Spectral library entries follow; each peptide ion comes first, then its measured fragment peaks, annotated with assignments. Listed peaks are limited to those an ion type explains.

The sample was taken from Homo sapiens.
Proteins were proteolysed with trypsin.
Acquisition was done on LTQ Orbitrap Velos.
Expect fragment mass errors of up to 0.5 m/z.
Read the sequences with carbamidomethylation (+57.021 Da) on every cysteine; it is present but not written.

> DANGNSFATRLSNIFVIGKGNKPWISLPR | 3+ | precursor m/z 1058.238
854.62; 16% [b16²⁺] | 861.30; 11% [b9-NH3] | 868.46; 60% [y7] | 996.62; 25% [y8] | 1020.08; 100% [y28³⁺] | 1144.24; 11% [b22-H2O²⁺] | 1167.68; 78% [y10] | 1168.75; 23% [y10 isotope]
1234.64; 11% [b12] | 1395.10; 14% [b26²⁺] | 1443.71; 31% [b14-H2O] | 1451.23; 16% [b27²⁺] | 1461.70; 26% [b14] | 1462.67; 14% [b14 isotope] | 1494.18; 13% [y27²⁺] | 1499.77; 13% [b28²⁺]
1820.77; 9% [b17] | 1877.95; 25% [b18]
Est. probability: 0.99

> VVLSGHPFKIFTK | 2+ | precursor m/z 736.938
395.18; 10% [y3] | 508.15; 10% [y4] | 581.35; 36% [y10²⁺] | 593.28; 43% [b6] | 637.77; 60% [y11²⁺] | 663.82; 17% [b12²⁺] | 727.72; 100% [parent-H2O²⁺] | 880.37; 56% [y7]
965.45; 15% [b9] | 1017.17; 17% [y8] | 1060.43; 16% [b10-H2O] | 1074.24; 14% [y9] | 1161.30; 12% [y10] | 1225.34; 39% [b11] | 1274.51; 18% [y11] | 1275.41; 8% [y11 isotope]
1326.64; 7% [b12]
Est. probability: 0.99

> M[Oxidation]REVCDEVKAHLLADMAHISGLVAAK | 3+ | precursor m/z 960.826
645.22; 27% [y7] | 758.40; 29% [y8] | 799.35; 70% [b13²⁺] | 807.15; 44% [b6] | 808.23; 23% [b6 isotope] | 834.81; 30% [b14²⁺] | 888.76; 100% [b24³⁺] | 892.60; 62% [b15²⁺]
895.35; 63% [y9] | 912.14; 89% [b25³⁺] | 1097.31; 38% [y11] | 1098.24; 29% [y11 isotope] | 1212.35; 36% [y12] | 1213.44; 30% [y12 isotope] | 1283.37; 43% [y13] | 1284.37; 23% [y13 isotope]
1396.59; 51% [y14] | 1509.60; 19% [y15]
Est. probability: 0.99

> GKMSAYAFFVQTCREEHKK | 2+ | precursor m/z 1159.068
1003.25; 3% [b9] | 1022.31; 10% [b17²⁺] | 1066.43; 7% [y17²⁺] | 1069.45; 3% [y8-H2O] | 1070.49; 4% [y8-NH3] | 1077.34; 16% [b18-H2O²⁺ or b18-NH3²⁺] | 1086.32; 100% [b18²⁺] | 1230.39; 3% [b11]
1331.44; 3% [b12] | 1461.52; 6% [y11]
Est. probability: 0.99

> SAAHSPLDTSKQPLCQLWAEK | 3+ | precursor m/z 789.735
367.16; 7% [b4] | 454.28; 23% [b5] | 455.09; 7% [b5 isotope] | 603.25; 30% [b12-H2O²⁺] | 612.43; 21% [b12²⁺ or b17³⁺] | 636.85; 8% [y10²⁺] | 713.57; 30% [y18³⁺] | 737.21; 19% [y19³⁺]
774.31; 6% [y6] | 862.35; 8% [b9-H2O] | 908.99; 13% [y15²⁺ or b17-H2O²⁺] | 934.14; 11% [y7] | 935.21; 8% [y7 isotope] | 957.44; 56% [y16²⁺] | 967.15; 11% [b10] | 1001.18; 68% [y17²⁺]
1037.53; 9% [b19-H2O²⁺] | 1046.49; 12% [b19²⁺] | 1069.84; 11% [y18²⁺] | 1077.45; 9% [b11-H2O] | 1095.34; 17% [b11] | 1110.85; 11% [b20²⁺] | 1144.44; 100% [y9] | 1145.49; 35% [y9 isotope]
1223.68; 6% [b12] | 1272.43; 6% [y10]
Est. probability: 0.99

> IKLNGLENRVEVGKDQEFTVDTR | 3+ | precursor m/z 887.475
276.09; 12% [y2] | 738.28; 4% [y6] | 739.32; 1% [y6 isotope] | 776.14; 6% [b14²⁺] | 833.34; 6% [b15²⁺] | 947.08; 3% [y16²⁺] | 962.16; 6% [b17²⁺] | 995.36; 6% [y8]
996.37; 2% [y8 isotope] | 1011.58; 3% [y17²⁺] | 1096.68; 4% [y19²⁺] | 1110.45; 6% [y9] | 1111.48; 3% [y9 isotope] | 1184.44; 16% [b21-H2O²⁺ or b21-NH3²⁺] | 1193.25; 100% [b21²⁺] | 1210.17; 16% [y21²⁺]
1266.60; 4% [b11] | 1267.59; 1% [b11 isotope] | 1295.51; 2% [y11] | 1296.42; 2% [y11 isotope]
Est. probability: 0.99